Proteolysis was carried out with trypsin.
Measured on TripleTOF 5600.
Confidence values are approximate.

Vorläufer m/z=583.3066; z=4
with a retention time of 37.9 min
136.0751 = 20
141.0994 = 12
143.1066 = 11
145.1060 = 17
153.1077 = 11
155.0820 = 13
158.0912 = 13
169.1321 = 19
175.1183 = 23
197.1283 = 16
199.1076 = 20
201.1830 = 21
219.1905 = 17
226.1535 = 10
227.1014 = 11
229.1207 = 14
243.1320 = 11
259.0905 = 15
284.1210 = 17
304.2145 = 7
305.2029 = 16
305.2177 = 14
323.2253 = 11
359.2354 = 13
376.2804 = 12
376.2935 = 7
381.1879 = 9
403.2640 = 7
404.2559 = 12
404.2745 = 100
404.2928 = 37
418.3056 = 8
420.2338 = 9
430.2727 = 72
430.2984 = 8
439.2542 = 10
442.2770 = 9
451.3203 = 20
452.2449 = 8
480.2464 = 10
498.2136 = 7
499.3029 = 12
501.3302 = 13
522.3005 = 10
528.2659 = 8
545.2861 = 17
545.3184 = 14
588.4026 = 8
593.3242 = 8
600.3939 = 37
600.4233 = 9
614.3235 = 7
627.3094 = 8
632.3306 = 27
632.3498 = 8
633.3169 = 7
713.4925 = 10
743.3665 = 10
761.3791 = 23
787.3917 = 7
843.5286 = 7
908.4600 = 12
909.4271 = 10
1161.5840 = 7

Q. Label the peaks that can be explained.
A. 175.1183 = y1, 359.2354 = y3, 430.2727 = y4, 545.3184 = y5, 632.3306 = y6, 761.3791 = y7, 381.1879 = y7²⁺, 908.4600 = y8, 1161.5840 = y11, 404.2745 = b1, 501.3302 = b2, 600.3939 = b3, 713.4925 = b4, 158.0912 = y1-NH3, 229.1207 = y2-NH3, 528.2659 = y5-NH3, 614.3235 = y6-H2O, 743.3665 = y7-H2O, 376.2804 = a1, 155.0820 = internal GP, 169.1321 = internal PV-CO, 197.1283 = internal PV, 199.1076 = internal TP, 227.1014 = internal PE, 243.1320 = internal LE, 284.1210 = internal PEG, 439.2542 = internal PVLE, 480.2464 = internal PEGPV, 627.3094 = internal PEGPVF

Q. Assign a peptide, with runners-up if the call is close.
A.
1. [iTRAQ8plex]-VPVLETPEGPVFESN[Deamidated]AIAR (prob. 0.99)